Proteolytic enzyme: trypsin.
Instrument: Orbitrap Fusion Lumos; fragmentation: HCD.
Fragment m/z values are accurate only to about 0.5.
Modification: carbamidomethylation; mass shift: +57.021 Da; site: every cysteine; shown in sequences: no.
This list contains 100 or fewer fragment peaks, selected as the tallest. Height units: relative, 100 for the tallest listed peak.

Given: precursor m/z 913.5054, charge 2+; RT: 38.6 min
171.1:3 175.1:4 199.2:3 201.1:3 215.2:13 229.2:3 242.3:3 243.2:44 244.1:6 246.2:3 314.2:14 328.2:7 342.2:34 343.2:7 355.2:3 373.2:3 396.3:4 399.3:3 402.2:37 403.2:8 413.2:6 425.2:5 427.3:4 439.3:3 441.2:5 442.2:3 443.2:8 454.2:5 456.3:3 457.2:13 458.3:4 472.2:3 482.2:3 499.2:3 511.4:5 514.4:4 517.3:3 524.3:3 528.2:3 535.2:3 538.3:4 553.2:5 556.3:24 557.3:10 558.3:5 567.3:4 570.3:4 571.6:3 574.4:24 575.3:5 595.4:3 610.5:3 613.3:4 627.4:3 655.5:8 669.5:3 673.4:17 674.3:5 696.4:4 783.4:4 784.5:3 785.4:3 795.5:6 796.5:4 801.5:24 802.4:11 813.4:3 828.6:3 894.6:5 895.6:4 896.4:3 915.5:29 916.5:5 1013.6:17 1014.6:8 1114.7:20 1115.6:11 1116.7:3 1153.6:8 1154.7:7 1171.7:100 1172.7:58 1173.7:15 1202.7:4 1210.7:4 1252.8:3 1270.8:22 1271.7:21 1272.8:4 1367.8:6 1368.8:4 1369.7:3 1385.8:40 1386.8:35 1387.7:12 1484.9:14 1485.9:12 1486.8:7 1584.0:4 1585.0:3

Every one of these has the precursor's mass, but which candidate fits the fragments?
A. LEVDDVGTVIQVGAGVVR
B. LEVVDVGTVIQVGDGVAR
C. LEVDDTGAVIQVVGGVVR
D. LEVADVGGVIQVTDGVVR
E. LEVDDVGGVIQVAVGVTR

Best fit: B
Matched b and y fragment ions: 12 for A, 22 for B, 14 for C, 10 for D and 10 for E.

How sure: almost certain, 99%
Ion assignments:
1171.7 → y12
1172.7 → y12 13C
243.2 → b2
1385.8 → y14
402.2 → y4
1386.8 → y14 13C
342.2 → b3
556.3 → b5
801.5 → y8
574.4 → y6
1270.8 → y13
1271.7 → y13 13C
1114.7 → y11
1013.6 → y10
673.4 → y7
1484.9 → y15
314.2 → a3
215.2 → a2
1485.9 → y15 13C
1115.6 → y11 13C
802.4 → y8 13C
1014.6 → y10 13C
403.2 → y4 13C
328.2 → y3-NH3
795.5 → b8-H2O
413.2 → a4
1367.8 → y14-H2O
441.2 → b4
575.3 → y6 13C
894.6 → b9-H2O
674.3 → y7 13C
538.3 → b5-H2O
783.4 → y8-H2O
1584.0 → y16
796.5 → b8-H2O 13C
175.1 → y1
813.4 → b8
517.3 → y5
246.2 → y2
1585.0 → y16 13C
627.4 → a6
229.2 → y2-NH3